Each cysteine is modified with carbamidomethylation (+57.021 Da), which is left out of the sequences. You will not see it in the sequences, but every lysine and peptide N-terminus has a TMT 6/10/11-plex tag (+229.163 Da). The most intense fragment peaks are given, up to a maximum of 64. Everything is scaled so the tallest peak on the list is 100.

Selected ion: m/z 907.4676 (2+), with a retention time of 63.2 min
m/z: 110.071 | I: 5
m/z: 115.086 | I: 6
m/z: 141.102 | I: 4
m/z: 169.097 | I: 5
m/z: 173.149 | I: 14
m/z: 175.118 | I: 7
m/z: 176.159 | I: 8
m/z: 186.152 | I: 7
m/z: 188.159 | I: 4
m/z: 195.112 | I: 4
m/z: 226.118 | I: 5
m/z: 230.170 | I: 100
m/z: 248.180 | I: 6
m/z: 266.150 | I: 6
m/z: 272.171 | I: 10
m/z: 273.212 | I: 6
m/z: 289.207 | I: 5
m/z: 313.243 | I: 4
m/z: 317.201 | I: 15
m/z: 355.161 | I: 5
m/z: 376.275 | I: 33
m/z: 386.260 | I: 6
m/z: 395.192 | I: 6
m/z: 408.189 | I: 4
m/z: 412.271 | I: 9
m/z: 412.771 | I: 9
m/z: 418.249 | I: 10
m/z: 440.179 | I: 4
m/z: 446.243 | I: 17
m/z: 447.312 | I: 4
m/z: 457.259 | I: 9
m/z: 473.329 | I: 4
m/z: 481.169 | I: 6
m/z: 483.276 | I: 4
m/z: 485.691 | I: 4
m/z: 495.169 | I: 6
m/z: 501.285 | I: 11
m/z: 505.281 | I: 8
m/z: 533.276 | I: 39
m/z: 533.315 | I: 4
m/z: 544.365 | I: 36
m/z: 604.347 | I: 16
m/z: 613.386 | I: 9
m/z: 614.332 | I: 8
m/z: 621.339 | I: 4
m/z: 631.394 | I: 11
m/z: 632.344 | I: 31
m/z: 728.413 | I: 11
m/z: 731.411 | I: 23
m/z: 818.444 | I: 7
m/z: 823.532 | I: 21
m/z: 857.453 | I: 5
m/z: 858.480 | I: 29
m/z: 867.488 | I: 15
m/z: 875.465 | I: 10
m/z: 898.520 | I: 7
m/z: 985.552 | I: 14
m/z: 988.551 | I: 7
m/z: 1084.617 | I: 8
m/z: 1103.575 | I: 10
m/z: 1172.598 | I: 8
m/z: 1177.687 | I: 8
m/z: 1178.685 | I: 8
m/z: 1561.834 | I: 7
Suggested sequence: SESVVSGLDS[Phospho]PAK (secure, 99%)
PTMs: phosphorylation on S10
Molecular formula: C69[13C]8H131N16[15N]2O29P
Monoisotopic mass: 1812.9276 Da
Precursor mass error: -3.8 ppm
Intensity explained: 65%
Cleavages seen: 12 of 12
Organism: Homo sapiens
Precursor neutral mass: 1812.921 Da
Labelled peaks:
  141.102 internal PA-CO
  169.097 internal PA
  230.170 cleaved tag
  289.207 a1
  317.201 b1
  376.275 y1
  418.249 a2
  446.243 b2
  447.312 y2
  505.281 a3
  533.276 b3
  544.365 y3
  604.347 a4
  613.386 y4-H3PO4
  614.332 b4-H2O
  632.344 b4
  728.413 y5-H3PO4
  731.411 b5
  818.444 b6
  857.453 b7-H2O
  858.480 prec-H3PO4 2+
  875.465 b7
  898.520 y7-H3PO4
  985.552 y8-H3PO4
  988.551 b8
  1084.617 y9-H3PO4
  1103.575 b9
  1172.598 b10-H3PO4

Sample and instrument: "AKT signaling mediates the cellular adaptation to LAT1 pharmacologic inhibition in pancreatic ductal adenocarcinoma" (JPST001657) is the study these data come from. Species: Homo sapiens. Proteins were proteolysed with trypsin. Run on Q Exactive.